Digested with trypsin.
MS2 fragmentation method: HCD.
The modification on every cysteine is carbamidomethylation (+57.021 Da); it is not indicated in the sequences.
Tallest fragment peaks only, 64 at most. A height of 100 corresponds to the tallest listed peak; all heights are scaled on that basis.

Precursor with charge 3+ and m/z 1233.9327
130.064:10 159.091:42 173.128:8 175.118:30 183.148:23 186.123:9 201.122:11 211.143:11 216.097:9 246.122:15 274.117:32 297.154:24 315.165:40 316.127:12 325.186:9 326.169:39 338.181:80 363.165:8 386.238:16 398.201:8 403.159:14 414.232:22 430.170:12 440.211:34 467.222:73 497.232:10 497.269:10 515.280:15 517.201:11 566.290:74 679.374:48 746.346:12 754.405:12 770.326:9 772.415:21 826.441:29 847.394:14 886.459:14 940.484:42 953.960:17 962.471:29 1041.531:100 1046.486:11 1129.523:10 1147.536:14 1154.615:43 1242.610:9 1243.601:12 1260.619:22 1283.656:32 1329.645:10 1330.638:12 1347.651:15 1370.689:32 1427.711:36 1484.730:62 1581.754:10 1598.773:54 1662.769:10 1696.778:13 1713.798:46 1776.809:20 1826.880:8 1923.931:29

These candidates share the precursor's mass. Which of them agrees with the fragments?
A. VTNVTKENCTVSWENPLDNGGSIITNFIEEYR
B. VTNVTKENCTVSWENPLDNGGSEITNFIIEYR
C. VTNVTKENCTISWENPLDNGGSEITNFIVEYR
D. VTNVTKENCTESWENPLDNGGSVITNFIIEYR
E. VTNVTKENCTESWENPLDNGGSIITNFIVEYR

C
Count the b and y ions that match: 11 for A, 11 for B, 30 for C, 11 for D and 17 for E.

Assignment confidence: 90%
Identified fragments: 159.09 W immonium; 173.13 a2; 175.12 y1; 183.15 internal-PL-28; 201.12 b2; 211.14 internal-PL; 216.10 internal-TN; 246.12 internal-SW-28; 274.12 internal-SW; 297.15 b3-18; 315.17 b3; 316.13 internal-WE; 325.19 internal-NPL; 326.17 internal-PLD; 338.18 y2; 363.17 internal-TNF; 386.24 a4; 403.16 internal-SWE; 414.23 b4; 430.17 internal-WEN; 440.21 internal-NPLD; 467.22 y3; 497.23 internal-PLDNG; 497.27 b5-18; 515.28 b5; 517.20 internal-SWEN; 566.29 y4; 679.37 y5; 754.41 b7-18; 772.42 b7; 826.44 y6; 886.46 b8; 940.48 y7; 953.96 y17-17(2+); 962.47 y17(2+); 1041.53 y8; 1046.49 b9; 1129.52 b10-18; 1147.54 b10; 1154.62 y9; 1242.61 b11-18; 1243.60 b11-17; 1260.62 b11; 1283.66 y10; 1329.65 b12-18; 1330.64 b12-18 isotope; 1347.65 b12; 1370.69 y11; 1427.71 y12; 1484.73 y13; 1581.75 y14-17; 1598.77 y14; 1662.77 b14; 1696.78 y15-17; 1713.80 y15; 1776.81 b15; 1826.88 y16; 1923.93 y17